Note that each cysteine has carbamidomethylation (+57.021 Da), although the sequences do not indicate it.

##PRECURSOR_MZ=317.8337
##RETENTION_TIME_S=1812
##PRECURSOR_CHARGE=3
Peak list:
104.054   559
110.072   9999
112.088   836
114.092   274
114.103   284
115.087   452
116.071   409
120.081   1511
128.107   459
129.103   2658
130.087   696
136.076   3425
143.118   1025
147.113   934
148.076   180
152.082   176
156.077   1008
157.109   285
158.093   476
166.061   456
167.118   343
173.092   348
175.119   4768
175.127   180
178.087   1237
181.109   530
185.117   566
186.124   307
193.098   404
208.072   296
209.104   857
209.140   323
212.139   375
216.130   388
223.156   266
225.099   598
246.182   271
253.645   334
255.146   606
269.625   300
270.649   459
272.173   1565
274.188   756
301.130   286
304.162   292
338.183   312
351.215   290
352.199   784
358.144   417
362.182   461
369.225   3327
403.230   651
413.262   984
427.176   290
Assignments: 175.119 is y_1+; 272.173 is y_2+; 369.225 is y_3+; 185.117 is y_3++; 253.645 is y_4++; 157.109 is y_1-H2O+; 158.093 is y_1-NH3+; 255.146 is y_2-NH3+; 351.215 is y_3-H2O+; 352.199 is y_3-NH3+; 358.144 is b_3-NH3+; 181.109 is int AH-CO; 209.104 is int AH; 104.054 is imm M; 110.072 is imm H; 112.088 is imm R-NH3
Sequence: KMDAHPPR (98%)
Modified residues: none; Elemental formula: C40H66N14O11S; Calculated monoisotopic mass: 950.4756 Da; Share of listed intensity explained: 52%; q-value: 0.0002; Residues whose order the peaks leave open: K1-A4

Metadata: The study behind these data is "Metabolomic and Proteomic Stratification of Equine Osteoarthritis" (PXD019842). Biological source: Equus caballus. Sample details: material: synovial fluid; extract: ProteoMiner depleted. The peptides result from digestion with trypsin. Instrument: Q Exactive.